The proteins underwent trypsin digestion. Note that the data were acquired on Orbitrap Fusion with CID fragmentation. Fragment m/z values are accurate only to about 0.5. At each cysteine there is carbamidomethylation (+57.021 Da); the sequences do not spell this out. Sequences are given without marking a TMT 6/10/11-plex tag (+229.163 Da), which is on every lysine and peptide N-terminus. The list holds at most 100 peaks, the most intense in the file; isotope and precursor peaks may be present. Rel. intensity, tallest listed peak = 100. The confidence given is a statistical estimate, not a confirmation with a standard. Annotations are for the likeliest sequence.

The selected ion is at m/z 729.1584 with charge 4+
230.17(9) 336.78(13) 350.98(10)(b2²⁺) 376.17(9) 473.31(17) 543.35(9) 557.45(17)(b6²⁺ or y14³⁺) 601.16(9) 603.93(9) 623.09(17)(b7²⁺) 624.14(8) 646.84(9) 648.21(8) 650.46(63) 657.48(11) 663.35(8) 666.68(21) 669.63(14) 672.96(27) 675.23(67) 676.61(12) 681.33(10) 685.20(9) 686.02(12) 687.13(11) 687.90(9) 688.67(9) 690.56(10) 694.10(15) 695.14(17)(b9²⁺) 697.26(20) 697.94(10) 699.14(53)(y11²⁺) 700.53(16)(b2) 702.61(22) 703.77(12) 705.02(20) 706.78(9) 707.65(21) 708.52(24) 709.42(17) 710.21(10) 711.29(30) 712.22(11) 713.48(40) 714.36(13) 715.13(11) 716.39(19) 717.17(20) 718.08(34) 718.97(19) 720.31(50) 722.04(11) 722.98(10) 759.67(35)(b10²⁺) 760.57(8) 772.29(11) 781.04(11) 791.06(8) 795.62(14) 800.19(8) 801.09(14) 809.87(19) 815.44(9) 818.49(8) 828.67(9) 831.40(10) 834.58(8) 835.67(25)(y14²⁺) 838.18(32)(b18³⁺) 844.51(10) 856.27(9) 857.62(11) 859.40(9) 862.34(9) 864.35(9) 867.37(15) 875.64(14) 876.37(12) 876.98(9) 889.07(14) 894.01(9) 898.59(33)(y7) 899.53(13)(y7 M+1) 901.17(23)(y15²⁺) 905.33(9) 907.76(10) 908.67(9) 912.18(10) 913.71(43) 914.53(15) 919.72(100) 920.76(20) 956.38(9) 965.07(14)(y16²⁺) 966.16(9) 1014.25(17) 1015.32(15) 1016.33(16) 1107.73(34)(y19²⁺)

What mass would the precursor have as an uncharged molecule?
Subtract 1.00728 from the m/z and multiply the result by 4: 2912.604 Da.

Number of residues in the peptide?
21 residues.

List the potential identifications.
KLPSTQMSGETLQRPVWNINR
Estimated confidence: 0.99

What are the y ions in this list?
y7, y11, y14, y15, y16 and y19.

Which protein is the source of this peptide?
Leucine-rich repeats and immunoglobulin-like domains protein 2 (LRIG2, O94898), residues 982 to 1002.

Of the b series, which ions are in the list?
b2, b7, b9, b10 and b18.